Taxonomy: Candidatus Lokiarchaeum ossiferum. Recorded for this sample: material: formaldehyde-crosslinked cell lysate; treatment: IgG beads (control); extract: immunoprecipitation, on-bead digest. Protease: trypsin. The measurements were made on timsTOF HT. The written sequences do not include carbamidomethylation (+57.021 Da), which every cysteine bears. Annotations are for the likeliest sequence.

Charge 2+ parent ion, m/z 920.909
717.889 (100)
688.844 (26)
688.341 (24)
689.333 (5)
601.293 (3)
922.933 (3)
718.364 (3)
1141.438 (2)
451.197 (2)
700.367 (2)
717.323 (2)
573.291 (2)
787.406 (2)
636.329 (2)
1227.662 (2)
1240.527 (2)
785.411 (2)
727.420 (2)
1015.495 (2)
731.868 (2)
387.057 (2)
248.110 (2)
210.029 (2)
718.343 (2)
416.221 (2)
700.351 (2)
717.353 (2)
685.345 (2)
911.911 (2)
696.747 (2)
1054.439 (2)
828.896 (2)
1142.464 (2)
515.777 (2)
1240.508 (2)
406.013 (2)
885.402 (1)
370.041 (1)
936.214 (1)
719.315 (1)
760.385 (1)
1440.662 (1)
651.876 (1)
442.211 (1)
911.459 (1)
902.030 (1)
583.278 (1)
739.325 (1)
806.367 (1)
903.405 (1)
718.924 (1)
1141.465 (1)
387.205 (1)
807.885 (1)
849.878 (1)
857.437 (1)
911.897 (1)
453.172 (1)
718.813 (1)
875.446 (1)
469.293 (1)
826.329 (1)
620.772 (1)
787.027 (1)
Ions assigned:
| m/z | ion |
|---|---|
| 451.197 | y4 |
| 826.329 | y7 +SCQ |
| 1054.439 | y9 +DL |
| 1141.465 | y10 +S |
| 1240.527 | y11 +V |
| 620.772 | y11^2+ |
| 806.367 | y16^2+ |
| 849.878 | y17^2+ +S |
| 885.402 | y18^2+ +A |
| 601.293 | b8 |
| 700.367 | b9 +V |
| 787.406 | b10 +S |
| 1015.495 | b12 +DL |
| 583.278 | b8-H2O |
| 911.911 | parent-H2O^2+ |
| 1142.464 | y10 isotope |
Best hit: AASSGGGIVSDLSCQSCGK
P(correct): 85%
Modified residues: only the fixed ones
Calculated monoisotopic mass: 1839.8091 Da
Share of listed intensity explained: 11%
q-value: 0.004
Protein match: DZANK-type domain-containing protein (NEF87_000704, A0ABY6HPD2)
Protein positions: 193-211
Species: Candidatus Lokiarchaeum
Precursor neutral mass: 1839.803 Da
Order not fixed by the main ion series: S4-I8, D11-L12, S13-Q15, S16-K19